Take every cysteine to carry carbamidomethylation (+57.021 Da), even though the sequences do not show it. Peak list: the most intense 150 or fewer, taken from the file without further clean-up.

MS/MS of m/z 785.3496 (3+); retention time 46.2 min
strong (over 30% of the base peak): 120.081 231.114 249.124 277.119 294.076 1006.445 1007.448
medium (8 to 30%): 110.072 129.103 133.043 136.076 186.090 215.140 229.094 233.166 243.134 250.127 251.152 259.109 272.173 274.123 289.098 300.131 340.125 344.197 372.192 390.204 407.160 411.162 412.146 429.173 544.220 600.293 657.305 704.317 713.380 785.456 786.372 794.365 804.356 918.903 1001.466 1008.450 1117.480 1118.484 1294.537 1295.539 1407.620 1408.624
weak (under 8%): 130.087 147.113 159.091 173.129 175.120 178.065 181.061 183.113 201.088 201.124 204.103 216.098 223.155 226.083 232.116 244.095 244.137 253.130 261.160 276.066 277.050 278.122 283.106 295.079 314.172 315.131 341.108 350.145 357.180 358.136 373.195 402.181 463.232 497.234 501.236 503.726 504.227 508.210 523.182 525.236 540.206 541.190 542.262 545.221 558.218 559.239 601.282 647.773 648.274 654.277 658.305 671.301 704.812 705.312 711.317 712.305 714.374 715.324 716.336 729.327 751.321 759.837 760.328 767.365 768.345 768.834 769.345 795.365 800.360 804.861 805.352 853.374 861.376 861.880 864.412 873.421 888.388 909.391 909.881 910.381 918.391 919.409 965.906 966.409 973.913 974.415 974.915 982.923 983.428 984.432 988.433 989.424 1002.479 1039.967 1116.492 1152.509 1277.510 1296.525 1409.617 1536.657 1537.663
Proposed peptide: EFLENNAELCQPDHIHICD
Certainty: secure, 99%
Modified residues: only the fixed ones; Formula: C99H148N28O35S2; Theoretical neutral mass: 2353.0103 Da; Bond coverage: 15 of 18; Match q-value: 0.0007; Stretches of unproven order: E1-F2, C10-Q11, C18-D19
Peak annotations: 294.08 y2+ +CD | 407.16 y3+ +I | 544.22 y4+ +H | 657.31 y5+ +I | 794.37 y6+ +H | 909.39 y7+ +D | 1006.45 y8+ +P | 503.73 y8++ | 1294.54 y10+ +CQ | 647.77 y10++ | 1407.62 y11+ +L | 704.32 y11++ | 1536.66 y12+ +E | 768.83 y12++ | 804.36 y13++ +A | 861.38 y14++ +N | 918.39 y15++ +N | 982.92 y16++ +E | 277.12 b2+ +EF | 390.20 b3+ +L | 276.07 y2-H2O+ | 988.43 y8-H2O+ | 1116.49 y9-H2O+ | 1117.48 y9-NH3+ | 559.24 y9-NH3++ | 1277.51 y10-NH3+ | 759.84 y12-H2O++ | 760.33 y12-NH3++ | 909.88 y15-NH3++ | 973.91 y16-H2O++ | 259.11 b2-H2O+ | 372.19 b3-H2O+ | 501.24 b4-H2O+ | 729.33 b6-H2O+ | 800.36 b7-H2O+ | 249.12 a2+ | 186.09 internal NA | 201.09 internal AE | 215.14 internal LE-CO | 216.10 internal EN-CO | 223.16 internal HI-CO | 226.08 internal EN-H2O | 229.09 internal NN | 233.17 internal FL-CO | 243.13 internal LE | 244.10 internal EN | 251.15 internal HI | 261.16 internal FL | 274.12 internal LC | 289.10 internal CQ | 300.13 internal NNA | 314.17 internal AEL | 315.13 internal NAE | 340.13 internal ENN-H2O | 350.15 internal PDH | 357.18 internal LEN | 358.14 internal ENN | 402.18 internal LCQ | 429.17 internal ENNA | 463.23 internal PDHI | 600.29 internal PDHIH | 713.38 internal PDHIHI | 110.07 imm H | 120.08 imm F | 133.04 imm C(cam) | 244.14 internal LE M+1 | 250.13 a2+ M+1 | 278.12 b2+ M+1 | 295.08 y2+ M+1 | 373.20 b3-H2O+ M+1 | 504.23 y8++ M+1 | 545.22 y4+ M+1 | 648.27 y10++ M+1 | 658.31 y5+ M+1 | 795.37 y6+ M+1 | 804.86 y13++ M+1 | 861.88 y14++ M+1 | 910.38 y15-NH3++ M+1 | 974.42 y16-H2O++ M+1 | 974.92 y16-H2O++ M+2 | 983.43 y16++ M+1 | 1007.45 y8+ M+1 | 1008.45 y8+ M+2 | 1118.48 y9-NH3+ M+1 | 1295.54 y10+ M+1 | 1408.62 y11+ M+1 | 1409.62 y11+ M+2 | 1537.66 y12+ M+1

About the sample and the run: Source organism: Homo sapiens. Protease: trypsin. For these measurements the instrument was Q Exactive and fragmentation was done by HCD.